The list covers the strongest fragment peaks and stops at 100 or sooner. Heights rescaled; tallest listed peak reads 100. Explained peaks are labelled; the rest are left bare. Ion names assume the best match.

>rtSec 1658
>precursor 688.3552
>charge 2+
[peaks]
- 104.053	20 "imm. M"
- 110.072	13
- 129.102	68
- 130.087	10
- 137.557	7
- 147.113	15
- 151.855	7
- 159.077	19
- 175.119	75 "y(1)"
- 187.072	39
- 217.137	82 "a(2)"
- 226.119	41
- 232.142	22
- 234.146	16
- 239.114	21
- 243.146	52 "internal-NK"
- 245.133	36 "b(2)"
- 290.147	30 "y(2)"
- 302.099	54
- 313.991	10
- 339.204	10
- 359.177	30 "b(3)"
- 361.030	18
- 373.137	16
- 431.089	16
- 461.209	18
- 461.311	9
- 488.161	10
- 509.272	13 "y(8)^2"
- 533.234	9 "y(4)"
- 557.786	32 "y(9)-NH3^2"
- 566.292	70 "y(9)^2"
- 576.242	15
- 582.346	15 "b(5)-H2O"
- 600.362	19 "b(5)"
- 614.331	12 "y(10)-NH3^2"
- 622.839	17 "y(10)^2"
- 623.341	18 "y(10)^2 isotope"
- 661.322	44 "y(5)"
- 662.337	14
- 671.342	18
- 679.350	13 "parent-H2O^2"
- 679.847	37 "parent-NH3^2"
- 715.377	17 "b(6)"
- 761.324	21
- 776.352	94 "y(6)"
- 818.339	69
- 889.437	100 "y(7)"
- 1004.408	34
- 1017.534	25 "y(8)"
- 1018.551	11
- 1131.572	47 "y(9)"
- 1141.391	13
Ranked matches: {"MINKIDKNEDR": 0.99}
Formula: C56H98N18O20S | Theoretical neutral mass: 1374.6925 Da | Mass error: +2.4 ppm | Bonds covered: 9 of 10 | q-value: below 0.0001 | Neutral mass: 1374.696 Da
Likely co-fragmented peptide: DADADAGGGADGGDGR, charge 2, m/z 688.77; its peaks: b(2) 187.072, y(2) 232.142, b(3) 302.099, b(4) 373.137, y(5) 461.209, b(5) 488.161, y(6) 576.242, y(9) 761.324, y(10) 818.339, y(12) 1004.408

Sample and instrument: Species listed for the study: Homo sapiens and Mus musculus. Enzyme: trypsin. Instrument used: Q Exactive.